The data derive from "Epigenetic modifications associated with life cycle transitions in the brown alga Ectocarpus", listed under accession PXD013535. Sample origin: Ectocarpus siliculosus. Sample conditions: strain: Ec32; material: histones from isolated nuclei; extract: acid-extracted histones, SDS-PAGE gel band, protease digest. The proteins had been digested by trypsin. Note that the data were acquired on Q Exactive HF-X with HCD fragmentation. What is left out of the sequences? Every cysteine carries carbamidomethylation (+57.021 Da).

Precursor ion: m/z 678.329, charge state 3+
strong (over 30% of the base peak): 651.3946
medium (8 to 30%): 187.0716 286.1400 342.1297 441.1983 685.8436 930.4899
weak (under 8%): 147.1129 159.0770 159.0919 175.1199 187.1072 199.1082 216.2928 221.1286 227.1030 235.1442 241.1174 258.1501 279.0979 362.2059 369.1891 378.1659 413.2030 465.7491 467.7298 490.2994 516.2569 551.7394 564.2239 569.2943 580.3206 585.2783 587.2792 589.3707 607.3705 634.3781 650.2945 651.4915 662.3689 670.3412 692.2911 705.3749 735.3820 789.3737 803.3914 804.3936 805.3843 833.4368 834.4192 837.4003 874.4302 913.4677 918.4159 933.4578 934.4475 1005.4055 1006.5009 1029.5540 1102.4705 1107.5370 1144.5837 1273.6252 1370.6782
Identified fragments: 147.1129 (y_1); 159.0770 (a_2); 187.0716 (b_2); 286.1400 (b_3); 342.1297 (int. PED); 362.2059 (y_3); 378.1659 (int. VYD); 441.1983 (int. DVPE); 465.7491 (y_8++); 490.2994 (y_4); 564.2239 (b_5); 569.2943 (int. PEDVK); 589.3707 (y_5); 670.3412 (int. PEDVKT); 685.8436 (y_12++); 735.3820 (y_13++); 833.4368 (y_7); 874.4302 (y_15++); 913.4677 (y_8-NH3); 930.4899 (y_8); 1029.5540 (y_9); 1144.5837 (y_10); 1273.6252 (y_11); 1370.6782 (y_12)
Interpretation: DAVYDVPEDVPEDVKTNK (99%)
Modifications: none
Elemental formula: C88H137N21O34
Matched intensity: 40%
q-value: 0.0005
From protein: Enoyl-(Acyl carrier protein) reductase (Esi_0036_0144, D8LLF7)
Species: Ectocarpus siliculosus
Neutral mass: 2031.965 Da
Stretches of unproven order: D1-A2, Y4-D5, E12-D13, T16-N17